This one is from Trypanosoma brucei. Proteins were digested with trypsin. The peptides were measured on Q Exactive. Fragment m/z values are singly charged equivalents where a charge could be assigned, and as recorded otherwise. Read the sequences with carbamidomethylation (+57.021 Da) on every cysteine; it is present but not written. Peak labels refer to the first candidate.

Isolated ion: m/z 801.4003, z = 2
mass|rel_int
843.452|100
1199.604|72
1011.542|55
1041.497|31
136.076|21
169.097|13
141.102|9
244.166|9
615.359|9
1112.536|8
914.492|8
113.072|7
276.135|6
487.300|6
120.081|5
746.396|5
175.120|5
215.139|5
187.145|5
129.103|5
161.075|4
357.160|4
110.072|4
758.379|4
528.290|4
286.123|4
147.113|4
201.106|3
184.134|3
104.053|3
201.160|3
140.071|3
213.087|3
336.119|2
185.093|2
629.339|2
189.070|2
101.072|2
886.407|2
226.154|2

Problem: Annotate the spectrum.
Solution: 175.120 y1; 528.290 y4; 629.339 y5; 758.379 y6; 1041.497 y9; 1112.536 y10; 215.139 b2; 187.145 a2; 101.072 Imm-Q; 120.081 Imm-F

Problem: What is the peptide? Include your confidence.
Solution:
1. TLFQAPADETPQQR (0.99)

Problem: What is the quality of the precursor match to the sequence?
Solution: Error +0.9 ppm vs. calculated m/z 801.3995.